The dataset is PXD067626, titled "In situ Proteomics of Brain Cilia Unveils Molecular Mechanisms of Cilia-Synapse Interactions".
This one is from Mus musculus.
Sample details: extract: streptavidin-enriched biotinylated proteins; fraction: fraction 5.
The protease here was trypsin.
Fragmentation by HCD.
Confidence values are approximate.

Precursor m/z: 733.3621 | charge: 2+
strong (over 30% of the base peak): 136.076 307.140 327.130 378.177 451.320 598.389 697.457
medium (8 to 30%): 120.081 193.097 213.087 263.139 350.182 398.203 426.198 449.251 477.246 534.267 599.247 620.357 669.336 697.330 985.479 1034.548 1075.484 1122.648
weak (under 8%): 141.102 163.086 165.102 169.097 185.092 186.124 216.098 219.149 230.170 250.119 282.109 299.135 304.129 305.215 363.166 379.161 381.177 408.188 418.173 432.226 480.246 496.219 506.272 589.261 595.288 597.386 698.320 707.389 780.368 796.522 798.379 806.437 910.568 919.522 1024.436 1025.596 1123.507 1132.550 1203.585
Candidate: [TMTpro]-SVTDYDFAPF, 45% / none of these, 55%
Neutral mass: 1464.710 Da
Peak assignments:
136.08,Imm-Y
263.14,y2
120.08,Imm-F
985.48,b6
305.22,whole tag
707.39,b4
1132.55,b7
1203.59,b8